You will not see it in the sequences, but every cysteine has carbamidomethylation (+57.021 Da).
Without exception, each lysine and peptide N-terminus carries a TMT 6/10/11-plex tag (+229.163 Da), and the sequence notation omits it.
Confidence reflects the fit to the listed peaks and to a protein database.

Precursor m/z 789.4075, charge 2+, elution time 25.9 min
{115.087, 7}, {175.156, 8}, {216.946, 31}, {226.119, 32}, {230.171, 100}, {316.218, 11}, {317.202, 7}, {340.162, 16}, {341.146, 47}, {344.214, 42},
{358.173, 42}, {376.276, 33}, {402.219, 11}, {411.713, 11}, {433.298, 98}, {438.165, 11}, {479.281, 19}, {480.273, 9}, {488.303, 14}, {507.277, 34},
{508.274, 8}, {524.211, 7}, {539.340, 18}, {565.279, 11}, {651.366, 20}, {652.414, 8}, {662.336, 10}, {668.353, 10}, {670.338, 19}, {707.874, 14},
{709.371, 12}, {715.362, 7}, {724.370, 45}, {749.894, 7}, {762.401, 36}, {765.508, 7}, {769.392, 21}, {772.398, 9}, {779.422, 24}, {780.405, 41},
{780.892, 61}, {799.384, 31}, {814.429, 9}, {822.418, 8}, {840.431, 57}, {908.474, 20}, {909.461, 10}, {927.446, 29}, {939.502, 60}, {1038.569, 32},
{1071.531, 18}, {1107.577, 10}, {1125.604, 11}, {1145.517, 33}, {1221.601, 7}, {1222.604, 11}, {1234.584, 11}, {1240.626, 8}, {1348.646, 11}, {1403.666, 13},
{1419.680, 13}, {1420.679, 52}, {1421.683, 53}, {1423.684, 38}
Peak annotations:
376.276 → y1 +K
433.298 → y2 +G
651.366 → y3 +W(diox)
779.422 → y4 +Q
908.474 → y5 +E
1071.531 → y6 +Y
1234.584 → y7 +Y
344.214 → b1 +N
507.277 → b2 +Y
670.338 → b3 +Y
799.384 → b4 +E
927.446 → b5 +Q
1145.517 → b6 +W(diox)
762.401 → y4-NH3
316.218 → a1
479.281 → a2
780.405 → precursor-H2O++
780.892 → precursor-NH3++
230.171 → intact tag
Interpretation: NYYEQW(diox)GK
Estimated confidence: fairly confident, 90%
Precursor error: +4.9 ppm
Bond coverage: 7 of 7
Source protein: Heterogeneous nuclear ribonucleoproteins A2/B1 (Hnrnpa2b1, A7VJC2)
Position in protein: 39-46
Protein's organism: Rattus norvegicus

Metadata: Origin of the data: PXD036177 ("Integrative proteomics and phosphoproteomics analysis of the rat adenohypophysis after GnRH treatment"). The specimen is from Rattus norvegicus. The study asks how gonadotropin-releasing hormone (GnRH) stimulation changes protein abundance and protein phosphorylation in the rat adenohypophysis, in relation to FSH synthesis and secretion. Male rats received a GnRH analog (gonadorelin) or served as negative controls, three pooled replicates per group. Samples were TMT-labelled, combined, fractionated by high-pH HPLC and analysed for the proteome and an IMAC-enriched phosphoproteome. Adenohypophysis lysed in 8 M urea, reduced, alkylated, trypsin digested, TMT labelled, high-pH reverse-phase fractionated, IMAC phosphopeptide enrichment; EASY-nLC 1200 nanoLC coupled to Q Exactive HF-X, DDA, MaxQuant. The sample: material: adenohypophysis; multiplexed conditions: negative control and GnRH (gonadorelin) treated. The peptides result from digestion with trypsin. Tandem mass spectra were obtained by HCD.